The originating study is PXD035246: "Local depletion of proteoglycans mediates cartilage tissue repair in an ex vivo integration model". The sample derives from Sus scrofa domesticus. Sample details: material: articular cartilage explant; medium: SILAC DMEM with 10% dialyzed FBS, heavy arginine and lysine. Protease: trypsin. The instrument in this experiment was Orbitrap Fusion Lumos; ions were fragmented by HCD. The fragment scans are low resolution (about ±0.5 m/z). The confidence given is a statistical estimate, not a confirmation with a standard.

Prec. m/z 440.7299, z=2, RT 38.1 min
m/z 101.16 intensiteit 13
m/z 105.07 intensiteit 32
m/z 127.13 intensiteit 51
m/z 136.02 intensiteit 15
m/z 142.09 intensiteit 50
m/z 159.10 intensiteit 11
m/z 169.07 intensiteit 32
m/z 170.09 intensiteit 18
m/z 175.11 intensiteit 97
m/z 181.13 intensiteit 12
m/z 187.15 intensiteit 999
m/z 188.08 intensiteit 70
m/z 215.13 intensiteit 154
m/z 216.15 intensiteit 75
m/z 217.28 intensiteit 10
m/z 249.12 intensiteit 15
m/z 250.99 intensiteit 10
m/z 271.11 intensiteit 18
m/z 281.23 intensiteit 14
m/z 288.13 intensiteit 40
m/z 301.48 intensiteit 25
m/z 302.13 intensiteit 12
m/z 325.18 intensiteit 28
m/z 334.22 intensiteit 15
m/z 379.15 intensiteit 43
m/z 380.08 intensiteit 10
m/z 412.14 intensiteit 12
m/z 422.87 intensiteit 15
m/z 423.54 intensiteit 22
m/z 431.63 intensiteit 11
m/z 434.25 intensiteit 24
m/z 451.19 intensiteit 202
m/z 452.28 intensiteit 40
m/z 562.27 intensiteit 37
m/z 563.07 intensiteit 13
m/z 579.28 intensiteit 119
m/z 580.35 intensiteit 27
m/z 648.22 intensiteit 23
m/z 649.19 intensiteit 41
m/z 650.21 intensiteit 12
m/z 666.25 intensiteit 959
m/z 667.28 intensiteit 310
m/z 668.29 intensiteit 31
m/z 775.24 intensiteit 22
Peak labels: 175.11 = y1 +R | 288.13 = y2 +I | 451.19 = y3 +Y | 579.28 = y4 +Q | 666.25 = y5 +S | 215.13 = b2 +DV | 434.25 = y3-17 | 562.27 = y4-17 | 648.22 = y5-18 | 649.19 = y5-17 | 187.15 = a2 | 452.28 = y3 13C | 563.07 = y4-17 13C | 580.35 = y4 13C | 650.21 = y5-17 13C | 667.28 = y5 13C
Best candidate: DVSQYIR
Match probability: 99%
Formula: C38H61N11O13; Error: +0.2 ppm; Bond coverage: 5 of 6; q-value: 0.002; Measured neutral mass: 879.445 Da